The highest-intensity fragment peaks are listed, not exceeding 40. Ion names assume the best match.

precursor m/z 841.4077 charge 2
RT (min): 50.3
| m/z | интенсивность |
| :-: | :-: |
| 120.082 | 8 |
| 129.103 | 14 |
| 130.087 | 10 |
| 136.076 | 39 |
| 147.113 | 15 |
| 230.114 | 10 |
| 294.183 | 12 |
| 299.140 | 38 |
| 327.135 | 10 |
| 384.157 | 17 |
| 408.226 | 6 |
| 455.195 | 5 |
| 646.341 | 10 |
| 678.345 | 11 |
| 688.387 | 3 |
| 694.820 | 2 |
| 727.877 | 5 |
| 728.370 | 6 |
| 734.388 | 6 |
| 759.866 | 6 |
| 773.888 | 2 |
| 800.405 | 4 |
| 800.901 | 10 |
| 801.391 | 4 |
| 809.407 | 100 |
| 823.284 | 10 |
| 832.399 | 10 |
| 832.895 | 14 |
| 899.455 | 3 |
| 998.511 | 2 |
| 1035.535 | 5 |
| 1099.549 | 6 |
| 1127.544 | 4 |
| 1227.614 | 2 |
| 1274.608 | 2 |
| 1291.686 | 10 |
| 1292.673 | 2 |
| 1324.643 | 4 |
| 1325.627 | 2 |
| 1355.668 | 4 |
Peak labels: 147.11 [y1 +K] | 294.18 [y2 +F] | 408.23 [y3 +N] | 899.46 [y7] | 998.51 [y8 +V] | 1099.55 [y9 +T] | 1227.61 [y10 +Q] | 1355.67 [y12 +GA] | 678.35 [y12 2+] | 759.87 [y13 2+ +Y] | 327.14 [b2 +YY] | 384.16 [b3 +G] | 455.20 [b4 +A] | 1127.54 [b10] | 1274.61 [b11 +M[+15.9949]] | 694.82 [b12 2+ +N] | 129.10 [y1-H2O] | 130.09 [y1-NH3] | 1291.69 [y12-CH4SO] | 646.34 [y12-CH4SO 2+] | 727.88 [y13-CH4SO 2+] | 299.14 [a2] | 809.41 [p-CH4SO 2+] | 832.40 [p-H2O 2+] | 832.90 [p-NH3 2+] | 230.11 [int QT] | 120.08 [F immonium] | 136.08 [Y immonium]
Possible peptides: {"YYGAQTVRSTM[+15.9949]NFK": "99%"}
Mods: oxidation on M11 | Calculated monoisotopic mass: 1680.7930 Da | Error: +4.7 ppm | Share of listed intensity explained: 87% | Species: Homo sapiens | Precursor neutral mass: 1680.801 Da

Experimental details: The sample comes from Homo sapiens. The sample: method: Q Exactive, LC-MS/MS. Protease for the digest: trypsin. The technique used to fragment the peptides was HCD.